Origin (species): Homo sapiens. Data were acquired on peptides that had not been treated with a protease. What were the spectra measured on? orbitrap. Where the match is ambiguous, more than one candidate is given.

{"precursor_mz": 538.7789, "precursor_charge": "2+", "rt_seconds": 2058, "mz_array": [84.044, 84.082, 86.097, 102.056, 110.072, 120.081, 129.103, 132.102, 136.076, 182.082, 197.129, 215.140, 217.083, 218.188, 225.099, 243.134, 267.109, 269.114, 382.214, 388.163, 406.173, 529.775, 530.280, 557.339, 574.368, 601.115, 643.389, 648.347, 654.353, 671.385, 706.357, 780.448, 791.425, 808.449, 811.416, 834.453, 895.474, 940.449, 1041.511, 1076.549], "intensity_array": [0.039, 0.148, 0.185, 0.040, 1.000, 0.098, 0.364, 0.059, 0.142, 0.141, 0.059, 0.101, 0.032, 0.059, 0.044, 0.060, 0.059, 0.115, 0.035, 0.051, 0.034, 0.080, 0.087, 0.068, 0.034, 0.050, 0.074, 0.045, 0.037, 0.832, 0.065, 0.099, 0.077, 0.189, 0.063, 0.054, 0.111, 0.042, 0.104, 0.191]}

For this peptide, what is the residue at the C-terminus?
Y, that is, tyrosine.

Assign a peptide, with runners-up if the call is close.
#1 RLSSLNHSY - 0.99

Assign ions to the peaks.
86.097: immonium L/I, 110.072: immonium H, 136.076: immonium Y, 182.082: y1, 225.099: int HS, 269.114: y2, 388.163: y3-18, 406.173: y3, 529.775: precursor-18^2, 530.280: precursor-18^2 13C, 557.339: b5, 643.389: a6, 654.353: b6-17, 671.385: b6, 780.448: a7, 791.425: b7-17, 808.449: b7, 895.474: b8, 1076.549: precursor